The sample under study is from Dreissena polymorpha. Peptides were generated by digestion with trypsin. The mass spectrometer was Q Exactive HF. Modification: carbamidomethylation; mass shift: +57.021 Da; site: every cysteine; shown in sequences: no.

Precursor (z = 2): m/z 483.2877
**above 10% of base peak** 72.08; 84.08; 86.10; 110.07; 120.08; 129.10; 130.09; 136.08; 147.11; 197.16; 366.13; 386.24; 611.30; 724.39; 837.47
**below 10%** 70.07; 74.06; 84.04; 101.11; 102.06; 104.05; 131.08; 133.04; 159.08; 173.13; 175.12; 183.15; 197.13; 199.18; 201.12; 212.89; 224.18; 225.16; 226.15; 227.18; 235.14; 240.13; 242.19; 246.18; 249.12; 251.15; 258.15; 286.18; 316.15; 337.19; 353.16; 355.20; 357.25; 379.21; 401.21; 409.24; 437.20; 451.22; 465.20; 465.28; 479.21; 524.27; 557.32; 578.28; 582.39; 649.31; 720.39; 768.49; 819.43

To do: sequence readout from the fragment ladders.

The precursor, m/z 483.2877 with charge state 2+, has neutral mass 964.561 Da.

From a start of water plus a proton (19.018), the y ions read from the C-terminal end:
y1 147.11: +128.09 = K
y2 246.18: +99.07 = V
y3 409.24: +163.06 = Y
y4 524.27: +115.03 = D
y5 611.30: +87.03 = S
y6 724.39: +113.09 = L/I
y7 837.47: +113.08 = L/I
MH+ minus the last y ion: 128.10 = K

Stepping through the b ions from the N-terminus, beginning from a proton (1.007):
b2 242.19: +241.18 = possibly K + L/I (order not shown)
b? 557.32: +315.13 = possibly E + W (order not shown)
b? 720.39: +163.07 = Y
The last b ion falls 227.17 short of MH+ minus water, which corresponds to possibly K + V (order not shown)

The spectrum matches KLISDYVK, whose calculated mass is 964.559 Da. The steps do not tell L from I, so the letters chosen there are not shown by the ladders.

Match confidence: 0.99
Identified fragments: 147.11 y1, 246.18 y2, 409.24 y3, 524.27 y4, 611.30 y5, 724.39 y6, 837.47 y7, 242.19 b2, 557.32 b5, 720.39 b6, 129.10 y1-H2O, 130.09 y1-NH3, 224.18 b2-H2O, 225.16 b2-NH3, 101.11 a1, 316.15 int. ISD, 366.13 int. SDY, 465.20 int. SDYV, 479.21 int. ISDY, 72.08 immonium V, 84.08 immonium K-NH3, 86.10 immonium L/I, 136.08 immonium Y